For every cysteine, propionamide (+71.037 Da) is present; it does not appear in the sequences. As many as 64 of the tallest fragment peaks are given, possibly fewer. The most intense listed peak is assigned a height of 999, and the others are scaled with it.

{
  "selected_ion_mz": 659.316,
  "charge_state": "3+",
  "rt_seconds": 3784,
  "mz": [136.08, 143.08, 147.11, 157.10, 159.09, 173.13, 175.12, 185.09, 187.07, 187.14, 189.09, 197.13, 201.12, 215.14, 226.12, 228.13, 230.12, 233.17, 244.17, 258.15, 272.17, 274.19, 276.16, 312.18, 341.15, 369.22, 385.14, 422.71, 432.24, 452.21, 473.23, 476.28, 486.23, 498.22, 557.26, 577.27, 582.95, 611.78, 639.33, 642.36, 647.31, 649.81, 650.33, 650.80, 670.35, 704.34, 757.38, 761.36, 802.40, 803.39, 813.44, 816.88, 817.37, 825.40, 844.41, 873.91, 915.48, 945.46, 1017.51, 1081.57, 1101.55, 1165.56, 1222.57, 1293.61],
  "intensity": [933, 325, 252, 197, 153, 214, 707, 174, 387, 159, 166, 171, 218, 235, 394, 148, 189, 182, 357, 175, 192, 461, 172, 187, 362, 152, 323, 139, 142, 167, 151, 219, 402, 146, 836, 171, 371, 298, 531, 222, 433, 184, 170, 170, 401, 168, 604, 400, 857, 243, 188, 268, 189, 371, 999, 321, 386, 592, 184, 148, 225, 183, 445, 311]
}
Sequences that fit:
1. AASPQDLAGGYTSSLACHR	near certain
Modified residues: only the fixed ones
Formula: C82H130N26O29S
Monoisotopic mass: 1974.9218 Da
Cleavages seen: 15 of 18
Protein's organism: Homo sapiens
Neutral mass: 1974.926 Da
Residues the ladder does not order: D6-L7, G10-Y11
Fragment matches:
* 136.08 = immonium Y
* 143.08 = b2
* 157.10 = internal-SP-CO
* 173.13 = internal-SL-CO
* 175.12 = y1
* 185.09 = internal-SP
* 189.09 = internal-TS
* 201.12 = internal-SL
* 226.12 = internal-PQ
* 230.12 = b3
* 312.18 = y2
* 341.15 = internal-PQD
* 422.71 = y7(2+)
* 473.23 = y8(2+)
* 486.23 = y3
* 557.26 = y4
* 582.95 = y16(3+)
* 611.78 = y11(2+)
* 647.31 = y12(2+)
* 670.35 = y5
* 757.38 = y6
* 761.36 = y14(2+)
* 816.88 = y15-NH3(2+)
* 825.40 = y15(2+)
* 844.41 = y7
* 873.91 = y16(2+)
* 945.46 = y8
* 1165.56 = y10
* 1222.57 = y11
* 1293.61 = y12

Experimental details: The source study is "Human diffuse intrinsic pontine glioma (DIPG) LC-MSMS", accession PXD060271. The specimen is from Homo sapiens. Cleaved with trypsin. The mass spectrometer used was Q Exactive HF, with HCD as the fragmentation method.